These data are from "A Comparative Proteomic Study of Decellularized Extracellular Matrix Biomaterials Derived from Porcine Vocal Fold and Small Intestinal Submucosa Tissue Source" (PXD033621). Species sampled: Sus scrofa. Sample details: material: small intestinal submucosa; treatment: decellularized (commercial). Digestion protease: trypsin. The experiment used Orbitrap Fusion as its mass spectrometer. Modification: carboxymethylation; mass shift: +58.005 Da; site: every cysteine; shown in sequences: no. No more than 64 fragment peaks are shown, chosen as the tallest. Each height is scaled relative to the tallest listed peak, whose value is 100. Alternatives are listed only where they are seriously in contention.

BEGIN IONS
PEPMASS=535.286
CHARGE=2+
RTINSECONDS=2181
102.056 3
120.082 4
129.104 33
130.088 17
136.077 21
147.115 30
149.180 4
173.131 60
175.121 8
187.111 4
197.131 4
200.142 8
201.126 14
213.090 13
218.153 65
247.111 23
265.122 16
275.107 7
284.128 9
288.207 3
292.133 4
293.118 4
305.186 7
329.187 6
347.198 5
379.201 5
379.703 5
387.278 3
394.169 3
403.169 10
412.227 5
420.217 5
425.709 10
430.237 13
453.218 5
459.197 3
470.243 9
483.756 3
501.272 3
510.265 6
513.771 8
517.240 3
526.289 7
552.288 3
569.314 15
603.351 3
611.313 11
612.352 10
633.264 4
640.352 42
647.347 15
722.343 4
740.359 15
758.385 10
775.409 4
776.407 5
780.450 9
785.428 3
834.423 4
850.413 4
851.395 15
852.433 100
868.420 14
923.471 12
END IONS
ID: (fo)-VRGEVAPDAK
Confidence: fairly confident
Theoretical neutral mass: 1068.5564 Da | Share of listed intensity explained: 54% | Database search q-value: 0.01 | Order not fixed by the main ion series: V1-E4, P7-D8
Matched peaks: 147.115 y1 | 218.153 y2 | 430.237 y4 | 501.272 y5 | 470.243 b4 | 569.314 b5 | 640.352 b6 | 852.433 b8 | 923.471 b9 | 129.104 y1-H2O | 130.088 y1-NH3 | 200.142 y2-H2O | 201.126 y2-NH3 | 412.227 y4-H2O | 453.218 b4-NH3 | 552.288 b5-NH3 | 834.423 b8-H2O | 612.352 a6 | 526.289 p-H2O++ | 213.090 PD internal | 284.128 APD internal | 102.056 immonium E